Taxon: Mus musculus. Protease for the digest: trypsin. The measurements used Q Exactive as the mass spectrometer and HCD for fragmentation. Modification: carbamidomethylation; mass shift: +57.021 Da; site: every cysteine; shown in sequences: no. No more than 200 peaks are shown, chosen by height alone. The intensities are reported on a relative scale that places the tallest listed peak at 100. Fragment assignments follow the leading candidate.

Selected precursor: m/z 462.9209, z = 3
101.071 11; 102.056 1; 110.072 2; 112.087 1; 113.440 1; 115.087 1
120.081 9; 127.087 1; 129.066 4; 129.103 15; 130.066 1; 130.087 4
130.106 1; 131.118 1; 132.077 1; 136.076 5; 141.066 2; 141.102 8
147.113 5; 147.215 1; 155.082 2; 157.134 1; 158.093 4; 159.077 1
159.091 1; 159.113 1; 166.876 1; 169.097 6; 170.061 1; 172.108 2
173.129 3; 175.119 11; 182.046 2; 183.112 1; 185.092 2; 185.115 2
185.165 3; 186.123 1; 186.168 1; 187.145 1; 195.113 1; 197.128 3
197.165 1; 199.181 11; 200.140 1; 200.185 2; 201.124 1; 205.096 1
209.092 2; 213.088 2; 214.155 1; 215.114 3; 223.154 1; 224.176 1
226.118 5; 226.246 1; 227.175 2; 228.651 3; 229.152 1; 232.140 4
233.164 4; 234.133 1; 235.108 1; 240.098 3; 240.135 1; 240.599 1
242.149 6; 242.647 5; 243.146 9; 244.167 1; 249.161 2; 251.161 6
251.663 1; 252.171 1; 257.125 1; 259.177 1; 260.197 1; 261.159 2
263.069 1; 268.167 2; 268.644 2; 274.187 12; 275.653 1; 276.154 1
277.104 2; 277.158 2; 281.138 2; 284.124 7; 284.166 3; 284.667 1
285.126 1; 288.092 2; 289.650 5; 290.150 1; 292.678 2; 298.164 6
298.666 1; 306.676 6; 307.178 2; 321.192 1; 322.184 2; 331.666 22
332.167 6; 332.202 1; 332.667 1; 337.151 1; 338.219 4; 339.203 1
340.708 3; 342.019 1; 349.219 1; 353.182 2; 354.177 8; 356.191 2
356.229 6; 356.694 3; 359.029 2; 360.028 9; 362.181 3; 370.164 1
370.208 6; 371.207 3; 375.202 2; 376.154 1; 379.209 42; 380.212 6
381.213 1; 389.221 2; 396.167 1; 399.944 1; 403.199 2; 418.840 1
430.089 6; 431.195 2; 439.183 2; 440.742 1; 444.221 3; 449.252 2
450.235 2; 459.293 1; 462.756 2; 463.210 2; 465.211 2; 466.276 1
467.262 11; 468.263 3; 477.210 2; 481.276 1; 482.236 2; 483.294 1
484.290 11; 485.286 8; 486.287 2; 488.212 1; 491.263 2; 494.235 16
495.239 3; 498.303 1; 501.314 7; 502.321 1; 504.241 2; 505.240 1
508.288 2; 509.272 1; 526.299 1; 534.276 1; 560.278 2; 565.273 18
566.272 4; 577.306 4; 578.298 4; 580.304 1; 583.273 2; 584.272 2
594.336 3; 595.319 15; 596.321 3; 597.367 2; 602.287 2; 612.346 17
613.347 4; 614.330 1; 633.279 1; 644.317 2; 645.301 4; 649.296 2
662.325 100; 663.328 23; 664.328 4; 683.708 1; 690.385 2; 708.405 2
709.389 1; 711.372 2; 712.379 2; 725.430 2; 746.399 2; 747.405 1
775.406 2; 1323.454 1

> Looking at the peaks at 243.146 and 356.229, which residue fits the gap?
Spacing 113.083 -> leucine or isoleucine (L/I), residue mass 113.084.

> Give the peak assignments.
ion	m/z
imm Q	101.07
imm R-17	112.09
imm F	120.08
internal PA-28	141.10
y1-17	158.09
internal PA	169.10
y1	175.12
internal FG	205.10
internal LQ-28	214.16
y2-17	215.11
b2-17	226.12
y2	232.14
b4-17^2+	234.13
internal LQ	242.15
b4^2+	242.65
b2	243.15
internal QQ	257.13
internal PAD	284.12
internal PAD iso1	285.13
b5-17^2+	298.16
b5-17^2+ iso1	298.67
b5^2+	306.68
b5^2+ iso1	307.18
y6^2+	331.67
y6^2+ iso1	332.17
y6^2+ iso2	332.67
b3-18	338.22
b3-17	339.20
b3	356.23
y3-17	362.18
internal LQQ	370.21
internal LQQ iso1	371.21
y3	379.21
y3 iso1	380.21
y3 iso2	381.21
internal PADF	431.20
b4-18	466.28
b4-17	467.26
b4-17 iso1	468.26
y4-17	477.21
internal LQQL	483.29
b4	484.29
internal PADFG	488.21
y4	494.24
y4 iso1	495.24
internal KLQQ	498.30
y5	565.27
y5 iso1	566.27
b5-18	594.34
b5-17	595.32
b5-17 iso1	596.32
b5	612.35
b5 iso1	613.35
y6-18	644.32
y6-17	645.30
y6	662.33
y6 iso1	663.33
y6 iso2	664.33
b6-17	708.41
b6	725.43
y7	775.41

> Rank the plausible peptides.
NKLQQLPADFGR
ID confidence: 99%

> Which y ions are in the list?
y1, y2, y3, y4, y5, y6 and y7.